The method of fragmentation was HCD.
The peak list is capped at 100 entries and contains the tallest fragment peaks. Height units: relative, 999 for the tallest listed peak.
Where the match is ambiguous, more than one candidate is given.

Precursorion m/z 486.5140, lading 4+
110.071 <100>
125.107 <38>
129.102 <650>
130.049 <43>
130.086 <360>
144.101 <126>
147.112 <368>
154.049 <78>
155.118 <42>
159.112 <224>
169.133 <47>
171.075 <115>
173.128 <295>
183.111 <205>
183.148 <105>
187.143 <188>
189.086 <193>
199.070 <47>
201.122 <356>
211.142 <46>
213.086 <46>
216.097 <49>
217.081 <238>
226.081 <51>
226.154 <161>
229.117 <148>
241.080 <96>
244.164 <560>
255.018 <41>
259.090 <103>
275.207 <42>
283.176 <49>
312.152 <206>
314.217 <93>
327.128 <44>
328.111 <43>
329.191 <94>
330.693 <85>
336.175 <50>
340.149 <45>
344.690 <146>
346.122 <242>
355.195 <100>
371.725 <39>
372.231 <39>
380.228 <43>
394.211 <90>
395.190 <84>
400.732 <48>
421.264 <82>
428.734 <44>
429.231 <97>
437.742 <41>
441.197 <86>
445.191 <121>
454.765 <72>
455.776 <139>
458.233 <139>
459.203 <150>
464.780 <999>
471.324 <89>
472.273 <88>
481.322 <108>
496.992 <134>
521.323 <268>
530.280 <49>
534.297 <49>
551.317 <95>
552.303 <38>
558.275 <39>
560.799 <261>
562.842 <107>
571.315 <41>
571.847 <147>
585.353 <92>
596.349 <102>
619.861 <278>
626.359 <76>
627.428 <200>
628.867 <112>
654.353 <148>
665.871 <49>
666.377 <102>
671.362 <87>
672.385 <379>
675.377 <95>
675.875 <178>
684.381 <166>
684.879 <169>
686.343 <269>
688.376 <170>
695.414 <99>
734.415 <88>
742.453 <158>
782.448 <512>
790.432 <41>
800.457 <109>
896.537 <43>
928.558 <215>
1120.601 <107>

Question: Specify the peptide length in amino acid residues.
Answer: 17 amino acid residues.

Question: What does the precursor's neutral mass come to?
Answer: Taking the proton mass 1.00728 off the m/z and then multiplying by 4 gives 1942.027 Da.

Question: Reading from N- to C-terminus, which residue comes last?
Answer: Lysine, i.e. K.

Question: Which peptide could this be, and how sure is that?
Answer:
#1 LSEEVENTISVDRPVKK, 99%

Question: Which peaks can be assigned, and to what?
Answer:
y8++	464.78
y1-H2O	129.10
y1	147.11
y1-NH3	130.09
b2	201.12
a2	173.13
y11-H2O++	619.86
y9++	521.32
internal SEE	346.12
y8	928.56
b3-H2O	312.15
b2-H2O	183.11
y5	627.43
y12-NH3++	684.88
y12-H2O++	684.38
y6	742.45
b4	459.20
y10++	571.85
internal SVDR	458.23
y8-H2O++	455.78
internal SEEV	445.19
y11++	628.87
internal RPVK	481.32
y10-H2O++	562.84
y5++	314.22
y4	471.32
y13-NH3++	734.42
b4-H2O	441.20
y7++	421.26
a5	530.28
internal SEE-H2O	328.11
y2	275.21
b5	558.28

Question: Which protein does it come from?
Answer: Calpain-3 (CAPN3, P20807), residues 580 to 596.

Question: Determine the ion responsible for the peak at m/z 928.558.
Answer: At m/z 928.558 the ion is y8, which denotes the last 8 residues (SVDRPVKK), charge 1+.